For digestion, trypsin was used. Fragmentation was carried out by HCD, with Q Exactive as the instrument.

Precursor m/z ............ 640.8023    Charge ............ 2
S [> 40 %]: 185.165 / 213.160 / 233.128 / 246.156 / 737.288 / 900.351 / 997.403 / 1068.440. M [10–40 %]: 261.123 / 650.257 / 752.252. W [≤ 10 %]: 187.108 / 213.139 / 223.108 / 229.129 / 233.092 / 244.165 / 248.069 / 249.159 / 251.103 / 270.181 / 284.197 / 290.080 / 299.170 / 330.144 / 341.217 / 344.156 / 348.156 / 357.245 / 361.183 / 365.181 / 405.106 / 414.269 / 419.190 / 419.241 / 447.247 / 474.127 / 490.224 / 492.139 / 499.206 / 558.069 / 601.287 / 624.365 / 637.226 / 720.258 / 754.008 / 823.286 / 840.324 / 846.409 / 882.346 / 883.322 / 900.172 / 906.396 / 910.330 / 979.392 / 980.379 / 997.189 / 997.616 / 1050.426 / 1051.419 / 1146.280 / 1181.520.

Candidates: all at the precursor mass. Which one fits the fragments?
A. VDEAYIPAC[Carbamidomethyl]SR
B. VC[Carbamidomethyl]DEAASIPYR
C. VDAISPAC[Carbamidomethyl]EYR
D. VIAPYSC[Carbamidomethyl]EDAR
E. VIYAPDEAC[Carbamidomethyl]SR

Option: D; peptide: VIAPYSC[Carbamidomethyl]EDAR. Matched fragment ions of the b and y series: 1 for A, 1 for B, 1 for C, 12 for D and 4 for E.

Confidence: 99%
Peak annotations: y2 = 246.156; y3 = 361.183; y4 = 490.224; y5 = 650.257; y6 = 737.288; y7 = 900.351; y8 = 997.403; y8 2+ = 499.206; y9 = 1068.440; y10 = 1181.520; b2 = 213.160; b3 = 284.197; y2-NH3 = 229.129; y3-NH3 = 344.156; y6-NH3 = 720.258; y7-H2O = 882.346; y7-NH3 = 883.322; y8-H2O = 979.392; y8-NH3 = 980.379; y9-H2O = 1050.426; y9-NH3 = 1051.419; a2 = 185.165; int(YS-CO) = 223.108; int(YS-H2O) = 233.092; int(PY-CO) = 233.128; int(SC[Carbamidomethyl]) = 248.069; int(YS) = 251.103; int(PY) = 261.123; int(C[Carbamidomethyl]E) = 290.080; int(PYS-H2O) = 330.144; int(PYS) = 348.156; int(C[Carbamidomethyl]ED) = 405.106; int(APYS) = 419.190; int(SC[Carbamidomethyl]ED) = 492.139; int(PYSC[Carbamidomethyl]E) = 637.226; int(PYSC[Carbamidomethyl]ED) = 752.252